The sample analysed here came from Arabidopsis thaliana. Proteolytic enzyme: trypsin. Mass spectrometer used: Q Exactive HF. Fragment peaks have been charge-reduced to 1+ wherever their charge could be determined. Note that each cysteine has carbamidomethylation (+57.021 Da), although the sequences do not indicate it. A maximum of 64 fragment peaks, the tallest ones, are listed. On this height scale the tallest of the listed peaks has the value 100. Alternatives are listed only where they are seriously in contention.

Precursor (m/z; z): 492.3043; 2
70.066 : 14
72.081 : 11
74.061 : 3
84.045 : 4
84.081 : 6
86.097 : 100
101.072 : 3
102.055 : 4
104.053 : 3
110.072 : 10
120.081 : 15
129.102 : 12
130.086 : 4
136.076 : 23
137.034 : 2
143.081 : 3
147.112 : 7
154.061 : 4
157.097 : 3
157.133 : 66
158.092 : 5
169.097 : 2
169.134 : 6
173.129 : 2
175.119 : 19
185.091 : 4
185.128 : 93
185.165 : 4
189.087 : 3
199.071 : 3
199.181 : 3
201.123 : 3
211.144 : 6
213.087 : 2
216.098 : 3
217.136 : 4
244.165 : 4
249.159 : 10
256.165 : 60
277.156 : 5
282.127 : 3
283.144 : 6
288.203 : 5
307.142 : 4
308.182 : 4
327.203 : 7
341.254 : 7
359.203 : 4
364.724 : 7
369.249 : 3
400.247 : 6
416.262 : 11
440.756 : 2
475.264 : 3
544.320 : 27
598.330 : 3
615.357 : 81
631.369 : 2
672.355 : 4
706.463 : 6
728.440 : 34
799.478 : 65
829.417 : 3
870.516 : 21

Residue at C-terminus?
R = arginine.

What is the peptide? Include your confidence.
- LAALAQQLR | 99%

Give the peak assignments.
84.05: imm Q-NH3 | 86.10: imm L/I | 101.07: imm Q | 143.08: int AA | 157.13: a2 | 158.09: y1-NH3 | 175.12: y1 | 185.13: b2 | 256.17: b3 | 288.20: y2 | 308.18: y5++ | 327.20: int AALA | 341.25: a4 | 364.72: y6++ | 369.25: b4 | 400.25: y7++ | 416.26: y3 | 544.32: y4 | 598.33: y5-NH3 | 615.36: y5 | 728.44: y6 | 799.48: y7 | 870.52: y8

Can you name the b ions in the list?
b2, b3 and b4.